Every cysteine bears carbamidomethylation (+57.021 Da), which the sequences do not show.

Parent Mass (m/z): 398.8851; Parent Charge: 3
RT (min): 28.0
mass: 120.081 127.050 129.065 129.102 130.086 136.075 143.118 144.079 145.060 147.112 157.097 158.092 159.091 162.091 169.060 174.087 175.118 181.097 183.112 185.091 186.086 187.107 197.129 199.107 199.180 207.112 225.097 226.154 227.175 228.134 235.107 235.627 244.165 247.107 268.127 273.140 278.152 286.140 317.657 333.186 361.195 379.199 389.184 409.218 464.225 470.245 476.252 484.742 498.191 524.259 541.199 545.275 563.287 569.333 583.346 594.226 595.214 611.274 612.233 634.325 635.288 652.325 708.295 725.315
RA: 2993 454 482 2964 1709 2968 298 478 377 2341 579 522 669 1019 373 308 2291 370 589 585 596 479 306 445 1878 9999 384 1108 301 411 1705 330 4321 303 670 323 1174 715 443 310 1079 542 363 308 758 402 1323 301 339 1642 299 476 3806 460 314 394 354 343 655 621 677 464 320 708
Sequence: LLNSDHSALPK 90%
Chemical formula: C52H87N15O17; Calculated mass: 1193.6404 Da; Error: -5.8 ppm; Explained intensity: 25%; Protein's organism: Mus musculus; Residues the ladder does not order: N3-L9
Peak assignments:
| m/z | ion |
|---|---|
| 147.11 | y1 |
| 244.17 | y2 |
| 484.74 | y9++ |
| 227.18 | b2 |
| 476.25 | b9++ |
| 129.10 | y1-H2O |
| 130.09 | y1-NH3 |
| 226.15 | y2-H2O |
| 199.18 | a2 |

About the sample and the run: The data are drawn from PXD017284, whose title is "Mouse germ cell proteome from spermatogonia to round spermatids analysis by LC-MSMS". Taxonomy: Mus musculus. Peptides were generated by digestion with trypsin. Spectra were acquired by HCD fragmentation; the instrument was Q Exactive HF.